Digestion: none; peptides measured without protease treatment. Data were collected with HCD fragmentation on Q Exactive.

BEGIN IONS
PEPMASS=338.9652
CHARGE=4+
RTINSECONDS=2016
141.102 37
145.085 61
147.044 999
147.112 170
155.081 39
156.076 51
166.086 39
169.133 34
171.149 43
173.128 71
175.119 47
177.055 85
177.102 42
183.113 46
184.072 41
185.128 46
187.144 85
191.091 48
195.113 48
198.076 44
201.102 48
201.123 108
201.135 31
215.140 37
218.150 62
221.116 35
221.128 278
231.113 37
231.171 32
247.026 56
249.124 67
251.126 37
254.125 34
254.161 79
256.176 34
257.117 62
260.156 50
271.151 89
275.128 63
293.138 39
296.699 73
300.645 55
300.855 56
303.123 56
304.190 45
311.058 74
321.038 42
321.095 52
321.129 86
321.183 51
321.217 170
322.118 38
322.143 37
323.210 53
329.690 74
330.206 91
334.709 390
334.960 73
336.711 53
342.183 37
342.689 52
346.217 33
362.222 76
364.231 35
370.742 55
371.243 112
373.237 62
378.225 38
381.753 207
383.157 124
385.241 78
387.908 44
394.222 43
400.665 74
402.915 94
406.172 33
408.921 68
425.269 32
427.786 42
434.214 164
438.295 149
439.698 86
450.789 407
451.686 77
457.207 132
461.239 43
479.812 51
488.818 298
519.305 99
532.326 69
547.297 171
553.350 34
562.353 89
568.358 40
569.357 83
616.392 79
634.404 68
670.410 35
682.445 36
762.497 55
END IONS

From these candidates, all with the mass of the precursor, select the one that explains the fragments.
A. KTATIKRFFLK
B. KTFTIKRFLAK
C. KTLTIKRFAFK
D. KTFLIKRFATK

B
How many b and y ions match? 5 for A, 11 for B, 5 for C and 6 for D.

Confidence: near certain
Assigned peaks: precursor-NH3++++ at 334.709, y8++ at 488.818, y6++ at 381.753, y1 at 147.112, y7++ at 438.295, y2-NH3 at 201.123, b10+++ at 402.915, y9++ at 562.353, precursor-NH3++++ M+1 at 334.960, y10+++ at 408.921, y5 at 634.404, y2 at 218.150, y6-NH3++ at 373.237, y6 at 762.497, y8-H2O++ at 479.812, b4-NH3 at 461.239, b9++ at 568.358, y9-H2O++ at 553.350